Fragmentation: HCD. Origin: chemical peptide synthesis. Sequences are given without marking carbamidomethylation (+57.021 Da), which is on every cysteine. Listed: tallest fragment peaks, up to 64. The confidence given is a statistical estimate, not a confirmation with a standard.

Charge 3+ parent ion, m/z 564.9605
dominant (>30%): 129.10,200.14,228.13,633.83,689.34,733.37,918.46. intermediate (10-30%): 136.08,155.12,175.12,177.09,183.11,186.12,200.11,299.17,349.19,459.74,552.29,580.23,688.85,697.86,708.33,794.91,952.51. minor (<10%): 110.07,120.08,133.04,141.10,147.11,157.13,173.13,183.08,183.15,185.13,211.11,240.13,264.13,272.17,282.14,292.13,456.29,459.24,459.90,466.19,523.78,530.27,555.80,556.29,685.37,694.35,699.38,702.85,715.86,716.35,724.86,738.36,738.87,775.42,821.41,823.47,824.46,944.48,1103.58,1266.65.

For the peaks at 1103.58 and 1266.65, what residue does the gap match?
Difference 163.07, in line with tyrosine (Y) (residue mass 163.06).

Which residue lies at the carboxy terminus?
Arginine [R].

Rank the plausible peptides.
NLAQYGKPIKNMCR [99%]

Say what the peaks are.
133.04 imm(C(cam)), 136.08 imm(Y), 157.13 LA-CO internal, 175.12 y1, 185.13 LA internal, 186.12 GK internal, 200.11 AQ internal, 200.14 a2, 211.11 b2-NH3, 228.13 b2, 264.13 QY-CO internal, 282.14 b3-NH3, 292.13 QY internal, 299.17 b3, 349.19 YGK internal, 459.74 y7^2, 466.19 y3, 523.78 y8^2, 552.29 y9^2, 580.23 y4, 633.83 y10^2, 689.34 y11-NH3^2, 697.86 y11^2, 708.33 y5, 724.86 y12-NH3^2, 733.37 y12^2, 821.41 y6, 918.46 y7, 1103.58 y9, 1266.65 y10

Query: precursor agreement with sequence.
Against the calculated m/z of 564.9606, the error is -0.2 ppm.

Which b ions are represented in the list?
b2 and b3.